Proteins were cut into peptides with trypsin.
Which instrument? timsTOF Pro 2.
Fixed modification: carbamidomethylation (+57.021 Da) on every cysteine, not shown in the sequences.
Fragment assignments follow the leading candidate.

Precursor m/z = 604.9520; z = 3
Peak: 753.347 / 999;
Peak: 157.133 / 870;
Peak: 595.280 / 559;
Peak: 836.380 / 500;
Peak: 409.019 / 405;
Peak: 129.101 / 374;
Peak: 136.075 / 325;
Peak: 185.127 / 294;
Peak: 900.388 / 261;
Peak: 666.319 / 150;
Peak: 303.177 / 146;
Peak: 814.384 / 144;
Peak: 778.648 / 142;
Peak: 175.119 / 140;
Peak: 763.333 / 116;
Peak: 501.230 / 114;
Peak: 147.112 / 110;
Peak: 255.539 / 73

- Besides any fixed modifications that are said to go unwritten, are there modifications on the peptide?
  Modified: yes (oxidation on M9).

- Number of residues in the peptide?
  15 residues long.

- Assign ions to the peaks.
  y1 175.119; y2 303.177; y4 595.280; y5 666.319; y6 753.347; y7 900.388; b2 185.127; b7 814.384; a2 157.133; internal EDKQ 501.230; Y immonium 136.075

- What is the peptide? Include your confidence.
  ALEDKQEVM[Oxidation]SAYEQR (very strong)